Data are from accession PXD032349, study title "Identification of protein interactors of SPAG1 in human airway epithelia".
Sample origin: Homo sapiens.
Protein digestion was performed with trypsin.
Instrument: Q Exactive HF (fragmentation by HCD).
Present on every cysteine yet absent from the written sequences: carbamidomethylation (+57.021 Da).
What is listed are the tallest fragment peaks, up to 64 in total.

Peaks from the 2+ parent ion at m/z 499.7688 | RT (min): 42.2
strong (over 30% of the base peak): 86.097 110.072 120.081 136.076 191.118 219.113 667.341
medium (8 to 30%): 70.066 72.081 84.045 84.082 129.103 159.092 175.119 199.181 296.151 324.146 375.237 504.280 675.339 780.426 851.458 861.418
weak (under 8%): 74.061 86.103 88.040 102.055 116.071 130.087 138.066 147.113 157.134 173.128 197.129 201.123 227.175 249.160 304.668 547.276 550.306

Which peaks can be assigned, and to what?
mz,ion
175.119,y1 +R
375.237,y3 +TV
504.280,y4 +E
667.341,y5 +Y
780.426,y6 +I
851.458,y7 +A
219.113,b2 +FA
191.118,a2
173.128,int. TV-CO
201.123,int. TV
72.081,immonium V
74.061,immonium T
84.045,immonium E-H2O
86.097,immonium L/I
102.055,immonium E
120.081,immonium F
136.076,immonium Y

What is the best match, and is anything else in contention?
FAIYETVR, probability 0.99

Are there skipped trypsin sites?
No site was missed.

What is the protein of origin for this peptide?
Mitochondrial dicarboxylate carrier (SLC25A10, Q9UBX3), residues 79 to 86.

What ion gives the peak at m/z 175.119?
The identity of the m/z 175.119 peak is y1: the last residue (R), charge 1+.